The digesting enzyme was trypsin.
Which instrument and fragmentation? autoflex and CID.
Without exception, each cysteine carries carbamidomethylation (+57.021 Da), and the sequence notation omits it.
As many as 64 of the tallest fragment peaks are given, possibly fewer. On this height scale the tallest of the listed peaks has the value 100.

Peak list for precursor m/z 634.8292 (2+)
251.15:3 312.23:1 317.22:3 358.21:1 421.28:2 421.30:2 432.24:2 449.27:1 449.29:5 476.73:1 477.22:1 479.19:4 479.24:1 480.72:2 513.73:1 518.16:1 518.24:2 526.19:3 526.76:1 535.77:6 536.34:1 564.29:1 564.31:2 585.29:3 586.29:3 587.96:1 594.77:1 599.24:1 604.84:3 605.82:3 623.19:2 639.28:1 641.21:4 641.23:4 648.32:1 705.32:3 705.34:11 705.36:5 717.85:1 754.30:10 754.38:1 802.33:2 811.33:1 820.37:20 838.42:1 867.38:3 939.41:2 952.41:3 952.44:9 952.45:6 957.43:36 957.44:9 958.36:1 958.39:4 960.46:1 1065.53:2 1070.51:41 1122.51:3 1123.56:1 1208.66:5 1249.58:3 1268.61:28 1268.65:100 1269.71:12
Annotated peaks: 317.22 y3 +LGK, 432.24 y4 +D, 648.32 y6 +TD, 705.34 y7 +G, 820.37 y8 +D, 957.43 y9 +H, 1070.51 y10 +I, 585.29 y11^2 +V, 312.23 b3 +VVI, 449.29 b4 +H, 564.31 b5 +D, 952.44 b9, 1065.53 b10 +L, 939.41 y9-18, 526.76 y10-18^2, 1268.65 precursor
Suggested sequence: VVIHDGTDDLGK (confident, 99%)
Modifications: none | Formula: C54H89N15O20 | Monoisotopic mass: 1267.6408 Da | Explained intensity: 60% | Cleavages seen: 9 of 11 | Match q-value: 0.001 | Neutral mass: 1267.644 Da | Residues the ladder does not order: T7-D8, G11-K12